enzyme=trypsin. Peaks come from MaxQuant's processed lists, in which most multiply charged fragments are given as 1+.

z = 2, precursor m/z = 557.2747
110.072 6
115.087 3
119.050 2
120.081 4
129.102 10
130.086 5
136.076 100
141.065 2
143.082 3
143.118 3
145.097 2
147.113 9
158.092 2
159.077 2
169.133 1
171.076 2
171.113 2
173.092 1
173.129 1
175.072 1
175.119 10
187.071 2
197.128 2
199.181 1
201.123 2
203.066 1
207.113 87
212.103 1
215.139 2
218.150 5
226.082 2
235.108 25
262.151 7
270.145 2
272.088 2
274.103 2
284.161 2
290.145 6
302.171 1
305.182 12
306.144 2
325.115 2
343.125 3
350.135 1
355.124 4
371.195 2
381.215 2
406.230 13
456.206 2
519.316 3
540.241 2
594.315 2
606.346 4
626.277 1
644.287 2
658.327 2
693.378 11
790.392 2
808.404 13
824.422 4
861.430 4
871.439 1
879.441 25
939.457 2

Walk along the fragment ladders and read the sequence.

Precursor m/z 557.2747, charge 2+, neutral mass 1112.535 Da.

y series, C-terminal residue first, counted from water plus a proton (19.018):
y1 147.113: +128.095 = K
y2 218.150: +71.037 = A
y3 305.182: +87.032 = S
y4 406.230: +101.048 = T
y5 519.316: +113.086 = L/I
y6 606.346: +87.030 = S
y7 693.378: +87.032 = S
y8 808.404: +115.026 = D
y9 879.441: +71.037 = A
Subtracting the last y ion from MH+: 234.10 = a gap, perhaps A + Y, or F + S, or H + P

b ions read from the N-terminal end; the starting point is a proton (1.007):
b2 235.108: +234.101 = a gap, perhaps A + Y, or F + S, or H + P
b3 306.144: +71.036 = A

Result: <gap 234.101>ADSSLTSAK, incomplete where a mass is shown. Each L may be isoleucine.

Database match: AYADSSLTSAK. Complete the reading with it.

AY accounts for the 234.101 gap (calc. 234.100).
Whole peptide: calculated 1112.535 Da, measured 1112.535.

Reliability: 99%
Annotation: y1-H2O at 129.102, y1-NH3 at 130.086, imm(Y) at 136.076, internal SA-H2O at 141.065, y1 at 147.113, internal SA at 159.077, internal SS at 175.072, internal AD at 187.071, internal LT-H2O at 197.128, y2-NH3 at 201.123, internal DS at 203.066, a2 at 207.113, internal LT at 215.139, y2 at 218.150, b2 at 235.108, internal ADS at 274.103, internal SLT-H2O at 284.161, internal SLT at 302.171, y3 at 305.182, b3 at 306.144, internal YAD at 350.135, y4 at 406.230, y5 at 519.316, y6 at 606.346, y7 at 693.378, y8-H2O at 790.392, y8 at 808.404, y9-H2O at 861.430, y9 at 879.441